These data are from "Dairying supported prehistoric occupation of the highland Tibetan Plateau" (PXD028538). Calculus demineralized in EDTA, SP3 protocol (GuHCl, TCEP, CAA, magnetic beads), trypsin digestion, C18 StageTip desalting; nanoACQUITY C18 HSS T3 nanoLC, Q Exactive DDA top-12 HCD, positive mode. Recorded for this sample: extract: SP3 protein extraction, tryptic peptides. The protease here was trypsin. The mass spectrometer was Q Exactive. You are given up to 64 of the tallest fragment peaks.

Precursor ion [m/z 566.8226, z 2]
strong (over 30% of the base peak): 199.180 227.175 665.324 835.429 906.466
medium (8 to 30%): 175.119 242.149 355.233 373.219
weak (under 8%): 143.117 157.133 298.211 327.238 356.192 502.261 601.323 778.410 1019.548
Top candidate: LLAGIYEPTR (confidence 99%)
Elemental formula: C52H85N13O15 | Monoisotopic mass: 1131.6288 Da | Explained intensity: 98% | Stretches of unproven order: P8-T9
Assigned peaks: 175.119 y1, 199.180 a2, 227.175 b2, 242.149 int(LAG), 298.211 b3, 327.238 a4, 355.233 b4, 356.192 y3-NH3, 373.219 y3, 502.261 y4, 665.324 y5, 778.410 y6, 835.429 y7, 906.466 y8, 1019.548 y9